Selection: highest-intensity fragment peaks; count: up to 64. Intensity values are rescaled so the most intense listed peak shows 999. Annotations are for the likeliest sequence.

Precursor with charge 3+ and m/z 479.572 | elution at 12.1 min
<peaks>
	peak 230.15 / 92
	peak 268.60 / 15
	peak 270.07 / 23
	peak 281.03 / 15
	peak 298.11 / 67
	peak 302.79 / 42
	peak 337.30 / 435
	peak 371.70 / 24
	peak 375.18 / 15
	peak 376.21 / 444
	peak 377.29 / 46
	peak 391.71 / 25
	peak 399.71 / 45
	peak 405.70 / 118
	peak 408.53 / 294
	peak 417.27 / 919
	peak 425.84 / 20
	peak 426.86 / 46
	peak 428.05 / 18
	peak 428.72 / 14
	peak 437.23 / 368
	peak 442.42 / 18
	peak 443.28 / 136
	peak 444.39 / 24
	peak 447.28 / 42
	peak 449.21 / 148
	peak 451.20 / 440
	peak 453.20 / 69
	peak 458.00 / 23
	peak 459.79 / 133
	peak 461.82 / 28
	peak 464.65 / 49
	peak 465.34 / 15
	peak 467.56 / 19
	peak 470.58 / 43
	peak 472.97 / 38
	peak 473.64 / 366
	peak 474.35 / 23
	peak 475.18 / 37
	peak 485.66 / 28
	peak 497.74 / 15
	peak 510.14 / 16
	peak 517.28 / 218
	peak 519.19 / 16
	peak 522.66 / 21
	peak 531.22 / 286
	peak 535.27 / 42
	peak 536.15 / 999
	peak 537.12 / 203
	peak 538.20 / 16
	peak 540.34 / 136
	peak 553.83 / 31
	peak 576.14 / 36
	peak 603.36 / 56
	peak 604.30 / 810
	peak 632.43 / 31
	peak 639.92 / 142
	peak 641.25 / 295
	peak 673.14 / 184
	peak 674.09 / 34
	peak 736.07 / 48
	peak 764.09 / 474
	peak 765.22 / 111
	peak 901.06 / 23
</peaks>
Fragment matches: 337.30 (y3^2) | 376.21 (y1) | 377.29 (y1 isotope) | 417.27 (y4^2) | 447.28 (a3) | 451.20 (b6^2) | 473.64 (precursor-H2O^3) | 475.18 (b3) | 531.22 (b7^2) | 536.15 (y2) | 537.12 (y2 isotope) | 553.83 (y7^2) | 604.30 (b4) | 673.14 (y3) | 674.09 (y3 isotope) | 764.09 (b5) | 765.22 (b5 isotope)
Top candidate: [TMT6plex]-TSGEC[Carbamidomethyl]HC[Carbamidomethyl]K[TMT6plex] (high, 99%)
Modified residues: a TMT 6/10/11-plex tag on the N-terminus, carbamidomethylation on C5, carbamidomethylation on C7 and a TMT 6/10/11-plex tag on K8
Calculated monoisotopic mass: 1435.6954 Da
Explained intensity: 65%
Backbone bonds with an ion: 6 of 7
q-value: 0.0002
Taxon: Mus musculus
Stretches of unproven order: S2-G3

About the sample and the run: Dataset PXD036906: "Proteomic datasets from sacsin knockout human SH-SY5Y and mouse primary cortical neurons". Sample from Mus musculus. enzyme=trypsin. Peptide fragmentation: CID. Fragment masses are of low resolution, good to about 0.5 m/z.